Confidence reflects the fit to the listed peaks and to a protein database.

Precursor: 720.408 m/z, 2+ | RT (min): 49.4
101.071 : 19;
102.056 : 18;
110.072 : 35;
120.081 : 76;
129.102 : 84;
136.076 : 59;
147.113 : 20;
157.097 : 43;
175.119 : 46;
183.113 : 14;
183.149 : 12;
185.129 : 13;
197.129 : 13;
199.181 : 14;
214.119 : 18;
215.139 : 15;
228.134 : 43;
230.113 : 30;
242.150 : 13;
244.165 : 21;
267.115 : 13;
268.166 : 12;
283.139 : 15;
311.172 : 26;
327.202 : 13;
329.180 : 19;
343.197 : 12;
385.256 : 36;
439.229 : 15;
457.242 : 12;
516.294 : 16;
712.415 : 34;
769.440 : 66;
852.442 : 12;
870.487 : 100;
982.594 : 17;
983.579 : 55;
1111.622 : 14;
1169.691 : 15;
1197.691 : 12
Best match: (carb)-LATQLTGPVMPIR 90%
Mods: carbamylation on the N-terminus | Elemental formula: C63H110N18O18S | Calculated monoisotopic mass: 1438.7966 Da | Intensity explained: 64% | Protein: Large ribosomal subunit protein eL13 (Rpl13, P47963) | Protein positions: 146-158 | Organism: Mus musculus | Order not shown by the fragments: P8-V9, P11-I12
Ions assigned: 175.119 = y1, 385.256 = y3, 516.294 = y4, 712.415 = y6, 769.440 = y7, 870.487 = y8, 983.579 = y9, 1111.622 = y10, 157.097 = b1, 228.134 = b2, 329.180 = b3, 457.242 = b4, 311.172 = b3-H2O, 439.229 = b4-H2O, 129.102 = a1, 197.129 = internal PV, 215.139 = internal LT, 230.113 = internal TQ, 242.150 = internal QL, 343.197 = internal TQL, 101.071 = Imm-Q

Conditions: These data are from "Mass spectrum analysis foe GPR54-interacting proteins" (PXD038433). Species sampled: Mus musculus. The study asks how the GPCR Gpr54, activated by kisspeptin-10 (Kp-10), controls Src kinase activity in osteoclasts. Gpr54 was immunoprecipitated from RAW264.7 macrophage lysates with or without 20 minutes of Kp-10 treatment, and co-precipitated proteins, especially phosphatases, were identified by label-free mass spectrometry. The sample: strain: RAW264.7; material: macrophage cell line whole-cell lysate; time: 20 minutes; extract: anti-Gpr54 immunoprecipitation, on-bead tryptic digest. The protease here was trypsin. The instrument in this experiment was Q Exactive; ions were fragmented by HCD.